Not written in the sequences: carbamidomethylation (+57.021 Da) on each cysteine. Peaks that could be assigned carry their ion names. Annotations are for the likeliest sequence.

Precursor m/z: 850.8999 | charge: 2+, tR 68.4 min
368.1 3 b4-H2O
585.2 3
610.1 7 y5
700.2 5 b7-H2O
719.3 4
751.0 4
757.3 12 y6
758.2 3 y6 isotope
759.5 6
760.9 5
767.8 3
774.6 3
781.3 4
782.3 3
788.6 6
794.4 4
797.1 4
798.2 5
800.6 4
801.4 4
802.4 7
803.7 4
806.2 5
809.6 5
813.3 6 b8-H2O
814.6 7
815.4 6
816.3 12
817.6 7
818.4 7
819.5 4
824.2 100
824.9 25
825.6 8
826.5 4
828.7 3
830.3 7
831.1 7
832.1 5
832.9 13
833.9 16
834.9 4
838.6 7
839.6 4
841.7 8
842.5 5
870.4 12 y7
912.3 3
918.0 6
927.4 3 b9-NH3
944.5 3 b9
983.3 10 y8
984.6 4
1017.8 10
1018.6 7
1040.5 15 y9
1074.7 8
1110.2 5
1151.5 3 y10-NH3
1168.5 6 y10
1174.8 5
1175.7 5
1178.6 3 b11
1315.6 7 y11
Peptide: EANAFQGLLFSDTCK, 0.99
Molecular formula: C74H113N19O25S | Monoisotopic mass: 1699.7876 Da | Precursor error: -1.4 ppm | Matched intensity: 20% | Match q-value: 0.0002 | Stretches of unproven order: E1-A4, D12-K15

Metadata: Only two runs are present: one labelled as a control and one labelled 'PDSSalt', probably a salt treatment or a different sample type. Protein cleavage by trypsin. Note that fragmentation was by CID. Expect fragment mass errors of up to 0.5 m/z.